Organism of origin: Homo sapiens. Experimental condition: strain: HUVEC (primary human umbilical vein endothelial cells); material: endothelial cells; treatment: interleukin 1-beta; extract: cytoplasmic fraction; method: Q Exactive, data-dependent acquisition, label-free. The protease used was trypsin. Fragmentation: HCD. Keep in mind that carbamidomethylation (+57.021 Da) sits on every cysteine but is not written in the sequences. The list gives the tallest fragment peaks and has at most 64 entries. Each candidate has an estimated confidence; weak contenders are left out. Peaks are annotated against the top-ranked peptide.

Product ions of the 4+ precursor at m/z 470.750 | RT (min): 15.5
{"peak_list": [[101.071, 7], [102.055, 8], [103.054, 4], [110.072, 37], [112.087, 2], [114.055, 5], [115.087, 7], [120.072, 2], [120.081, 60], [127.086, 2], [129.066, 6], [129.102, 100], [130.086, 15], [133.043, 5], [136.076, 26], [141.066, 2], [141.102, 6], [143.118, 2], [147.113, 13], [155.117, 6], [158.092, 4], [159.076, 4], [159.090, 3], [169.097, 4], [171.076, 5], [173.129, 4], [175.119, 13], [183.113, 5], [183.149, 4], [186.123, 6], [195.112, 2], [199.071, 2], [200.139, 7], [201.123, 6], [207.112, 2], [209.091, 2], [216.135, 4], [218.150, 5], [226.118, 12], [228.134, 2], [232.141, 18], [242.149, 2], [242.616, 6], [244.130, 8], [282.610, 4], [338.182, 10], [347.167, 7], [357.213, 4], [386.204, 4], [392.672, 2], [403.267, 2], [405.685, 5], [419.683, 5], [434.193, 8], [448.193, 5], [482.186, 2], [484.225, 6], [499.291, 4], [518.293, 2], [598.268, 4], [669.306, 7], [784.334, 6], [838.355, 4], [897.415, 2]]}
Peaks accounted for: 101.071 (immonium Q); 110.072 (immonium H); 112.087 (immonium R-NH3); 127.086 (b3-H2O^2); 158.092 (y1-NH3); 175.119 (y1); 183.113 (b2-NH3); 200.139 (b2); 232.141 (y2); 242.616 (y4^2); 347.167 (y3); 357.213 (int DKL); 386.204 (b4); 392.672 (y7^2); 484.225 (y4); 598.268 (y5); 669.306 (y6); 784.334 (y7); 897.415 (y8)
Assignment: KAADKLIQNLDANHDGR via the M+1 peak, probability 0.90
Formula: C78H131N27O27
Calculated monoisotopic mass: 1877.9708 Da
Bond coverage: 10 of 16
Taxon: Homo sapiens